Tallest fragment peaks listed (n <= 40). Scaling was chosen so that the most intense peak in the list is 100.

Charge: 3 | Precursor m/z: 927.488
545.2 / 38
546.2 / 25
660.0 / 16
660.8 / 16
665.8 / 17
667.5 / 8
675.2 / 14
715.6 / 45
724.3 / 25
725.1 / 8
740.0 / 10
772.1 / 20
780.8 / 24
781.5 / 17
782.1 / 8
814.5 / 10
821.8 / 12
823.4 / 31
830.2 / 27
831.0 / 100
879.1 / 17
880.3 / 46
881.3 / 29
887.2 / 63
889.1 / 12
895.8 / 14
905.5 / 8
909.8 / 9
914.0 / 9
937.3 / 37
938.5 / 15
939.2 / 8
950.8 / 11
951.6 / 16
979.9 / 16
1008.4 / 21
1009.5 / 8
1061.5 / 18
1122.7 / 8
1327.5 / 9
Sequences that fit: {"[TMT6plex]-TTVDPATFANTVLVIAGGYDPLC[Carbamidomethyl]R": "probable"}
Mods: a TMT 6/10/11-plex tag on the N-terminus and carbamidomethylation on C23 | Matched intensity: 54% | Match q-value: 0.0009 | Organism: Paratrimastix pyriformis
Annotation:
545.2 y4
823.4 y6
880.3 y7
937.3 y8
1008.4 y9
667.5 y12++
814.5 b6
724.3 b12++
780.8 b13++
887.2 b15++
979.9 b18++
1061.5 b19++
715.6 b12-H2O++
772.1 b13-H2O++
881.3 y7 13C
938.5 y8 13C
1009.5 y9 13C

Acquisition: organism=Paratrimastix pyriformis. Proteins were digested with trypsin. Acquired on Orbitrap Fusion with CID. Low-resolution MS/MS; allow 0.5 m/z on fragment masses.